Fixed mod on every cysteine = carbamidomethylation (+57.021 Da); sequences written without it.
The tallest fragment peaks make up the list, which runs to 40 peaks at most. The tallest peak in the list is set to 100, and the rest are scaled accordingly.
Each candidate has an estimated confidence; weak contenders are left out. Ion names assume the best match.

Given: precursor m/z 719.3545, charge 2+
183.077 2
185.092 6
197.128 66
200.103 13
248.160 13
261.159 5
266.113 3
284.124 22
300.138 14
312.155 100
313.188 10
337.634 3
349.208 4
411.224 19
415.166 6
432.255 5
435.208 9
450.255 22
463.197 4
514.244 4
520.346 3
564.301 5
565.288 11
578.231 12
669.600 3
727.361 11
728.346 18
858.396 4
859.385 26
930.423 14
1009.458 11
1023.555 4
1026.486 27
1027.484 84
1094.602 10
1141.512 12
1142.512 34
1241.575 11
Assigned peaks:
b2	197.128
y2	248.160
int DPA	284.124
int PAM	300.138
int PVD	312.155
y3	349.208
b4	411.224
int DPAM	415.166
y4	450.255
y9^2	514.244
y5	565.288
int PAMYN(+0.98)	578.231
y6	728.346
y7	859.385
y8	930.423
y9-18	1009.458
y9	1027.484
y10	1142.512
y11	1241.575
Suggested sequence: VPVDPAMYN(+0.98)TTTK 95%
Molecular formula: C63H100N14O22S
Error: +6.1 ppm
Bond coverage: 10 of 12
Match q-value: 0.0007
Protein: Microtubule-associated protein (LMXM_05_0380, E9AKE4)
Residues the ladder does not order: V1-P2, T12-K13

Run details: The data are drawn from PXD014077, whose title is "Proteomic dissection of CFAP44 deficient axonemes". Sample organism: Leishmania mexicana MHOM/GT/2001/U1103. Experimental condition: strain: MHOM/GT/2001/U1103 Cas9 T7; material: flagellar skeletons (axonemes) of promastigotes; genotype: parental (Cas9 T7); extract: detergent- and salt-insoluble flagellar skeleton fraction. Proteolysis was carried out with trypsin. Instrument used: Q Exactive. Fragmentation used: HCD.